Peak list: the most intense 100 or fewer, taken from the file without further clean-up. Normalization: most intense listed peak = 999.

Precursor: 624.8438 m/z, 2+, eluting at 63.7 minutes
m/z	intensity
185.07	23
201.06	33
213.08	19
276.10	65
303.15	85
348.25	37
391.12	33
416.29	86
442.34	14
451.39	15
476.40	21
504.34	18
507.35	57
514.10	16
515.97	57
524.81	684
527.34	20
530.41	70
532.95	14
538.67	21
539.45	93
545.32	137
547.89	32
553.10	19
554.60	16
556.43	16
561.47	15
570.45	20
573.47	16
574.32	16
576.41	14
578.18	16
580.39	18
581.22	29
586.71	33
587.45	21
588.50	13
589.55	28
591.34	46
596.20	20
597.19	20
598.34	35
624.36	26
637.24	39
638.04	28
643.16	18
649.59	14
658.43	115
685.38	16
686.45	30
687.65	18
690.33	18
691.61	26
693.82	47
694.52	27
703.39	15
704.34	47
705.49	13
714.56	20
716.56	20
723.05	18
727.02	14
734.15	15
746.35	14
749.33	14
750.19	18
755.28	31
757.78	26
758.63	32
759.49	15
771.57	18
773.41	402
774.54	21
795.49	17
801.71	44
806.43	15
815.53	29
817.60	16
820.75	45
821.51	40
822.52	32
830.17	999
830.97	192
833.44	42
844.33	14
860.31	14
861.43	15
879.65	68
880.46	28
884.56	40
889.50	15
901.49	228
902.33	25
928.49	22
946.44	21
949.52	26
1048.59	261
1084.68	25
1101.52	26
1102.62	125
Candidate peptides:
* SLFQDLELK[Formyl]K	0.90
Modified residues: formylation on K9; Formula: C57H93N13O18; Calculated monoisotopic mass: 1247.6762 Da; Observed mass: 1247.673 Da; Residues whose order the peaks leave open: S1-L2
Labelled peaks:
ion	m/z
y8 2+	524.81
y6	773.41
y8	1048.59
y7	901.49
y4	545.32
b9	1102.62
y5	658.43
y3	416.29
y2	303.15
b6	704.34
b5	591.34
b7	833.44
y7-NH3	884.56
b3	348.25
b2	201.06
b6-H2O	686.45
y7 iso1	902.33
b8-H2O	928.49
b4	476.40
b8	946.44
y6 iso1	774.54
b6 iso1	705.49

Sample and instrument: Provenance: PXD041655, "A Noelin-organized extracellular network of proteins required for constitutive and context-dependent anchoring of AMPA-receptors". Organisms in this study: Mus musculus and Rattus norvegicus. Conditions of this sample: method: Orbitrap Elite, nanoLC-MS/MS, CID top-10, positive; genotype: Noelin-1/2/3 triple knockout; treatment: affinity purification with anti-GluA1-4 antibody mix. Proteolytic enzyme: trypsin. MS2 fragmentation method: CID. Fragment masses are of low resolution, good to about 0.5 m/z.